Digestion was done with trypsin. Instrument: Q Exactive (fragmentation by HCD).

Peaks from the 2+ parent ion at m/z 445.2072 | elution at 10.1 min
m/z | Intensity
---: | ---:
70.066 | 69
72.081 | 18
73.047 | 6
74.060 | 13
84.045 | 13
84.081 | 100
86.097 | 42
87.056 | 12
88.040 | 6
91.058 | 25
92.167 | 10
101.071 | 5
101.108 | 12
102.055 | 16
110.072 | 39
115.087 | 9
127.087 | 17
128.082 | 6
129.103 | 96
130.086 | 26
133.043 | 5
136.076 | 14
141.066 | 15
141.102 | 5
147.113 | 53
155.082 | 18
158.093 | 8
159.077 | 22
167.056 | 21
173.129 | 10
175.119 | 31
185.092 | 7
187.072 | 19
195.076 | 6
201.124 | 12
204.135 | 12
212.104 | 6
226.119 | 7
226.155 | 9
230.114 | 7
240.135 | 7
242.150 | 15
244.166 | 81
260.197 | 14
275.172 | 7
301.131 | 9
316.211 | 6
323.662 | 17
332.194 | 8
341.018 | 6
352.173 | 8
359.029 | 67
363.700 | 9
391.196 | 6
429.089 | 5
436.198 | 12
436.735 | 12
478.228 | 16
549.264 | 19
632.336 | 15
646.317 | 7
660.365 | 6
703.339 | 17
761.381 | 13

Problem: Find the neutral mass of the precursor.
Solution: Neutral mass = 2 × (m/z − 1.00728) = 888.400 Da.

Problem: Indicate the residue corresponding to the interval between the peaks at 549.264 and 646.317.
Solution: The spacing comes out at 97.053. That corresponds to proline (P), residue mass 97.053.

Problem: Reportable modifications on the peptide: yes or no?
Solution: None to report.

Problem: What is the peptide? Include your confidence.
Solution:
#1 GEGPASTDR	99%

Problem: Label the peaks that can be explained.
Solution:
imm P: 70.07
y1: 175.12
a2: 159.08
y5: 549.26
b2: 187.07
y6²⁺: 323.66
y7: 703.34
imm E: 102.06
y4: 478.23
imm E-H2O: 84.05
imm T: 74.06
precursor-H2O²⁺: 436.20
y7²⁺: 352.17
y1-NH3: 158.09
y6: 646.32
internal GPA: 226.12
imm D: 88.04
y3: 391.20

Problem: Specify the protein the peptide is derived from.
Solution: Neuronal cell adhesion molecule (Nrcam, Q810U4), residues 929 to 937.

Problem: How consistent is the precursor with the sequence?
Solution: Theoretical m/z = 445.2041, thus error = +6.9 ppm.